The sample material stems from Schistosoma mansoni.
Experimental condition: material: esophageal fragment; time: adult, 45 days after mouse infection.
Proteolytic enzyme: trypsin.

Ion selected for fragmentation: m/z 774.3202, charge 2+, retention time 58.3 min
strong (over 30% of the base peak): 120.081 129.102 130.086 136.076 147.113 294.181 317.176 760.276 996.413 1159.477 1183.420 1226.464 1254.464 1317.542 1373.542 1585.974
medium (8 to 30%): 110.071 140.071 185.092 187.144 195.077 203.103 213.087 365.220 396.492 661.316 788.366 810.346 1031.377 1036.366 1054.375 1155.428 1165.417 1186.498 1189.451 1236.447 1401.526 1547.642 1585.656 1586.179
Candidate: ETGTYADYMEAFK with a sodium ion in place of a proton (+21.982 Da) (unlocalised), probability 90%
Observed mass: 1546.626 Da
Identified fragments: 120.081 (immonium F), 129.102 (y(1)-H2O+), 130.086 (y(1)-NH3+), 136.076 (immonium Y), 147.113 (y(1)+), 203.103 (a(2)+), 213.087 (b(2)-H2O+), 294.181 (y(2)+), 365.220 (y(3)+), 760.276 (b(7)+), 788.366 (y(6)+), 996.413 (y(8)+), 1036.366 (b(9)-H2O+), 1054.375 (b(9)+), 1155.428 (a(10)+), 1159.477 (y(9)+), 1165.417 (b(10)-H2O+), 1183.420 (b(10)+), 1226.464 (a(11)+), 1236.447 (b(11)-H2O+), 1254.464 (b(11)+), 1317.542 (y(11)+), 1373.542 (a(12)+), 1401.526 (b(12)+), 1547.642 (precursor+)